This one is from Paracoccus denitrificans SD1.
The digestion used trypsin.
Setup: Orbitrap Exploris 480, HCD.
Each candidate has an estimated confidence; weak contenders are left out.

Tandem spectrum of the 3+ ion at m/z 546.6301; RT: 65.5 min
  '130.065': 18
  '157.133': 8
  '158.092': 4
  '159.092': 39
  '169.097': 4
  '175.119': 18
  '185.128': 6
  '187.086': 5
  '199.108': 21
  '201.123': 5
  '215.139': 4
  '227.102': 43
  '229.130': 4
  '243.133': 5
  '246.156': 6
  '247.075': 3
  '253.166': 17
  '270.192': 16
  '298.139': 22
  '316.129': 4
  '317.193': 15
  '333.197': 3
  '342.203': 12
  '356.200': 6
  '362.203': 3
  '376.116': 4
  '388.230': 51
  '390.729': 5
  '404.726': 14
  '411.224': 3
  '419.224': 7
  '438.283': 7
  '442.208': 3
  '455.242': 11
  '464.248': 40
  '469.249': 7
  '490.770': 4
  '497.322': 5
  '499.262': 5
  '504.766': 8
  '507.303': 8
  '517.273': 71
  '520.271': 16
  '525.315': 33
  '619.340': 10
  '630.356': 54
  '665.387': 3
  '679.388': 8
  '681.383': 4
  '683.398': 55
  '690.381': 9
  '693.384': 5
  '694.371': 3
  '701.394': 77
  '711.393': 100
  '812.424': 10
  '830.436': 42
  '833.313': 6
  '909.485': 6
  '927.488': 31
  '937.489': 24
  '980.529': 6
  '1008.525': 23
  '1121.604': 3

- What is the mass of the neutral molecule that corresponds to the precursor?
  1636.868 Da, which is the difference m/z − 1.00728 multiplied by 3.

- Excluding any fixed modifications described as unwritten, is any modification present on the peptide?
  No reportable modification.

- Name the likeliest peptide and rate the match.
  {"LRPASWPEALEAAAR": 0.99}

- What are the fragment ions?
  int. AL-CO at 157.133, y1-NH3+ at 158.092, W immonium at 159.092, int. PA at 169.097, y1+ at 175.119, int. AL at 185.128, int. PE-CO at 199.108, int. LE-CO at 215.139, int. PE at 227.102, y2-NH3+ at 229.130, int. LE at 243.133, y2+ at 246.156, b2-NH3+ at 253.166, b2+ at 270.192, int. PEA at 298.139, y3+ at 317.193, b6++ at 356.200, y4+ at 388.230, b7++ at 404.726, int. PEAL at 411.224, b4+ at 438.283, int. PASW at 442.208, y9-H2O++ at 455.242, y9++ at 464.248, b8++ at 469.249, a5+ at 497.322, y5-H2O+ at 499.262, b9++ at 504.766, b5-H2O+ at 507.303, y5+ at 517.273, b5+ at 525.315, y6+ at 630.356, a6+ at 683.398, b6-H2O+ at 693.384, b6-NH3+ at 694.371, y7+ at 701.394, b6+ at 711.393, y8-H2O+ at 812.424, y8+ at 830.436, y9-H2O+ at 909.485, y9+ at 927.488, b8+ at 937.489, a9+ at 980.529, b9+ at 1008.525, b10+ at 1121.604
Looks chimeric with: MDEWGVDIAVTGSQK, 3+, precursor 545.93. Ions: b2+ at 247.075, y3+ at 362.203, b3+ at 376.116, y4+ at 419.224, y5+ at 520.271, y6+ at 619.340, y7+ at 690.381, b7+ at 833.313